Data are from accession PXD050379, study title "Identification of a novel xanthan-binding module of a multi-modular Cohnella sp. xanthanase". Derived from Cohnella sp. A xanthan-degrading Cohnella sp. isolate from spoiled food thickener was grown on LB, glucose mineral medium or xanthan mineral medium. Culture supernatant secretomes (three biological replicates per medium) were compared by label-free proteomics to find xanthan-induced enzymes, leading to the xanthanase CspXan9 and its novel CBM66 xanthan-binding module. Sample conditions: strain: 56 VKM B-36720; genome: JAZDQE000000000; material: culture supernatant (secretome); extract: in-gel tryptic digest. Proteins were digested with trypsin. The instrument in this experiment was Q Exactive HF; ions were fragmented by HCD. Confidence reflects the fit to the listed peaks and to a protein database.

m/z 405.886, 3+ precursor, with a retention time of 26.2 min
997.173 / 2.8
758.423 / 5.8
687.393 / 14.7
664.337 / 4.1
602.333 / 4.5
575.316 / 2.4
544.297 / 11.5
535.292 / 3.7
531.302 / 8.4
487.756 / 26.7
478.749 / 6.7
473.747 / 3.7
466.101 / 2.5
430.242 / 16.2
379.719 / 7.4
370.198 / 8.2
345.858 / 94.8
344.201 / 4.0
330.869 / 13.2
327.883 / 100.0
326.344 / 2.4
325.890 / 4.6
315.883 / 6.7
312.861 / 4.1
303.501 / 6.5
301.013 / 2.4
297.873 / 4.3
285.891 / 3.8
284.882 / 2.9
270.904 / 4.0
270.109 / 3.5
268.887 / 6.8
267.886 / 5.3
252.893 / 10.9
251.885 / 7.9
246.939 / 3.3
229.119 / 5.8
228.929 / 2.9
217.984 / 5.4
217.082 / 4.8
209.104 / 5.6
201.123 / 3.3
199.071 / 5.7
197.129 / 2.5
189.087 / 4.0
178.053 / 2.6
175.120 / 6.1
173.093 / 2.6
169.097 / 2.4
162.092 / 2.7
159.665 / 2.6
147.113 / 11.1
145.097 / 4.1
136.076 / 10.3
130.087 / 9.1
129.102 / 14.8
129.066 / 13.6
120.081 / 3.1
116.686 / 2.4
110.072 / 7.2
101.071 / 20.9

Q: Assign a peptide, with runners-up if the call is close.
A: GALDTAGVNNRK
Estimated probability: 99%

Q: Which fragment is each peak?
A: 101.071 is a2; 129.066 is b2; 129.102 is y1-H2O; 130.087 is y1-NH3; 147.113 is y1; 344.201 is y6++; 379.719 is y7++; 430.242 is y8++; 478.749 is y9-H2O++; 487.756 is y9++; 531.302 is y4; 535.292 is y10-H2O++; 544.297 is y10++; 687.393 is y6; 758.423 is y7